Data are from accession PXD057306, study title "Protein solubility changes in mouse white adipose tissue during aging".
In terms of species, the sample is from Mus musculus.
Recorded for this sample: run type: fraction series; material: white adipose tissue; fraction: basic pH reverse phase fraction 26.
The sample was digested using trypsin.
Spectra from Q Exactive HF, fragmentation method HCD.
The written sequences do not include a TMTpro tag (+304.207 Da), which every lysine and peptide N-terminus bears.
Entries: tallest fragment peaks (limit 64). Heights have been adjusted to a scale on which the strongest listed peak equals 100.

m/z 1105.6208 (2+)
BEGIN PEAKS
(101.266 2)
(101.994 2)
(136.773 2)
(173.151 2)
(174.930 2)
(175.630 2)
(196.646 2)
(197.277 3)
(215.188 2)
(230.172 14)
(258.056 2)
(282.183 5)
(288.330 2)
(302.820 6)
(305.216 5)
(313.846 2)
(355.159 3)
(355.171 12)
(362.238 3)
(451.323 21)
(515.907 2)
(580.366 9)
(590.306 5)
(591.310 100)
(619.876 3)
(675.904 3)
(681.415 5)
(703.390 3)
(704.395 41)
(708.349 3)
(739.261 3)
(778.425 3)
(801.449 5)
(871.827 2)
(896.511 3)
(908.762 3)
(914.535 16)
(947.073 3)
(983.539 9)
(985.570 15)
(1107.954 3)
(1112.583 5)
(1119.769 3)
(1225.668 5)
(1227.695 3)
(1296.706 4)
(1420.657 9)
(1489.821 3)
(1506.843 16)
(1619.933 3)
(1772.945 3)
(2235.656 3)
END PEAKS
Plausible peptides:
* GNDIPLALESTNTEK (99%)
PTMs: only the fixed ones
Formula: C83[13C]14H162N20[15N]4O33
Monoisotopic mass: 2209.2087 Da
Explained intensity: 72%
Cleavages seen: 12 of 14
Source protein: E3 ubiquitin-protein ligase HUWE1 (Huwe1, Q7TMY8)
Measured neutral mass: 2209.227 Da
Residues whose order the peaks leave open: N2-D3, T11-N12
Ions assigned: 591.31 (b3) | 704.40 (b4) | 451.32 (y1) | 1506.84 (y11) | 914.54 (b6) | 985.57 (b7) | 580.37 (y2) | 983.54 (y6) | 1112.58 (y7) | 681.42 (y3) | 801.45 (b5) | 305.22 (intact tag) | 1225.67 (y8) | 282.18 (internal PLA) | 1296.71 (y9) | 1489.82 (y11-NH3) | 1619.93 (y12) | 896.51 (y5) | 1227.70 (b9) | 362.24 (b1) | 778.43 (y4-NH3)